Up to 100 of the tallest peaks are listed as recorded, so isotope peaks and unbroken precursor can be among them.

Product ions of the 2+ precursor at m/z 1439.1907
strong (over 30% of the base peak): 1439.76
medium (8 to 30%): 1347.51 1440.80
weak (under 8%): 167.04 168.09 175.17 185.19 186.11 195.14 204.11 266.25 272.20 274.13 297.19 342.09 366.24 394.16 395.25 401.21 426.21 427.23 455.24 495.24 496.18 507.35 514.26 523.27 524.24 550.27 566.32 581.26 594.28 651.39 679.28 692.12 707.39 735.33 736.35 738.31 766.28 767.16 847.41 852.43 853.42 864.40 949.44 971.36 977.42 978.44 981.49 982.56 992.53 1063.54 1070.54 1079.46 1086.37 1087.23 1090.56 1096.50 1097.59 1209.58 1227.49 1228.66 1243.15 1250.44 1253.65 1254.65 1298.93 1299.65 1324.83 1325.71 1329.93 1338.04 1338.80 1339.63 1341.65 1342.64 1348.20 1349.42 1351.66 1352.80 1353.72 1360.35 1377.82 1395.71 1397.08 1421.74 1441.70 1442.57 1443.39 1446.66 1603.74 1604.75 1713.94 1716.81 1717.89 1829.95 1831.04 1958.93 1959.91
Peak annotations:
- y1 +R, 175.17
- y2 +P, 272.20
- y3 +E, 401.21
- y4 +L, 514.26
- y5 +H, 651.39
- y6 +S, 738.31
- y8 +GG, 852.43
- y9 +E, 981.49
- y10 +D, 1096.50
- y11 +M, 1227.49
- y12 +N, 1341.65
- y14 +YV, 1603.74
- y15 +L, 1716.81
- y16 +I, 1829.95
- y17 +E, 1958.93
- y23++, 1298.93
- y24++ +P, 1347.51
- b2 +AL, 185.19
- b7, 707.39
- y10-NH3, 1079.46
- y11-H2O, 1209.58
- b2-H2O, 167.04
- a6, 550.27
- y8 isotope, 853.42
- y9 isotope, 982.56
- y10 isotope, 1097.59
- y12 isotope, 1342.64
- y14 isotope, 1604.75
- y15 isotope, 1717.89
- y16 isotope, 1831.04
- y17 isotope, 1959.91
Interpretation: ALPPAQEPDEILYVNMDEGGSHLEPR 99%
PTMs: none | Elemental formula: C125H193N33O43S | Calculated monoisotopic mass: 2876.3651 Da | Precursor error: +0.6 ppm | Matched intensity: 21% | Bonds covered: 18 of 25 | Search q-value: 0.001 | Observed mass: 2876.367 Da

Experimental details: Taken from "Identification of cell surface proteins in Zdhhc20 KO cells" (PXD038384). The origin of the sample is Mus musculus. The sample: material: pancreatic cancer cells; genotype: wild type (parental); extract: cell surface biotinylation enrichment. The proteins had been digested by trypsin. Spectra from Orbitrap Fusion Lumos, fragmentation method HCD. MS2 resolution: low (0.5 m/z tolerance).